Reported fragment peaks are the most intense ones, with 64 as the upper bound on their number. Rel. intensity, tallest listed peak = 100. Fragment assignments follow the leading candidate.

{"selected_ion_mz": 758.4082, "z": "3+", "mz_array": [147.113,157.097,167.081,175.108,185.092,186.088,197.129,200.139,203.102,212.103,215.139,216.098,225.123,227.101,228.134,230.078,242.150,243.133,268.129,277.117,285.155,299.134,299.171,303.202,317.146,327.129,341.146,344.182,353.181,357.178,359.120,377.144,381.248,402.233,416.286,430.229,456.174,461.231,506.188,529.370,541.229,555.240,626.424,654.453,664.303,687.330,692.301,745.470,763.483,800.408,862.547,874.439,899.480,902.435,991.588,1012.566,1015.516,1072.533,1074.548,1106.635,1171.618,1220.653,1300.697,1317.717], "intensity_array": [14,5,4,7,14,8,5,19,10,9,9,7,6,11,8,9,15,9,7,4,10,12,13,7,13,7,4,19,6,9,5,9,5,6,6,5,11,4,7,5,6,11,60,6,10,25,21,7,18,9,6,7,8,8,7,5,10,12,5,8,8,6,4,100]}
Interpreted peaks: 147.113 (y1 +K); 303.202 (y3 +GV); 416.286 (y4 +L); 529.370 (y5 +L); 626.424 (y6 +P); 763.483 (y7 +H); 862.547 (y8 +V); 991.588 (y9 +E); 1220.653 (y11 +ND); 1317.717 (y12 +P); 203.102 (b2 +TT); 317.146 (b3 +N); 430.229 (b4 +I); 800.408 (b7 +ELQ); 1300.697 (y12-NH3); 185.092 (b2-H2O); 299.134 (b3-H2O); 175.108 (a2); 402.233 (a4); 157.097 (int(GV)); 186.088 (int(QG)); 197.129 (int(VP)); 200.139 (int(NI-CO)); 212.103 (int(PN)); 215.139 (int(IE-CO)); 216.098 (int(TN)); 225.123 (int(IE-H2O)); 228.134 (int(NI)); 230.078 (int(ND)); 242.150 (int(LQ)); 243.133 (int(IE)); 285.155 (int(QGV)); 299.171 (int(LQG)); 327.129 (int(PND)); 357.178 (int(NIE)); 359.120 (int(NDE)); 381.248 (int(PLLG)); 456.174 (int(PNDE)); 555.240 (int(PNDEV)); 692.301 (int(PNDEVH))
Likeliest peptide: TTNIELQGVPNDEVHPLLGVK
Conf.: confident
Other contenders: n/a
Modified residues: none | Monoisotopic mass: 2272.2063 Da | Error: -1.6 ppm | Intensity explained: 72% | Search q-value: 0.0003 | Protein match: Retinoblastoma-binding protein 5 (RBBP5, Q15291) | Location: 454-474 | Taxon: Homo sapiens | Order not shown by the fragments: E5-Q7, G8-V9, N11-D12, G19-V20

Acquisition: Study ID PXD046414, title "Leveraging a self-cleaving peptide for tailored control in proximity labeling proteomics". The sample under study is from Homo sapiens. Experimental condition: material: cells; extract: streptavidin pull-down of biotinylated proteins. Proteolytic enzyme: trypsin. Acquisition was done on Q Exactive HF. Note that fragments of known charge are reported as if singly charged.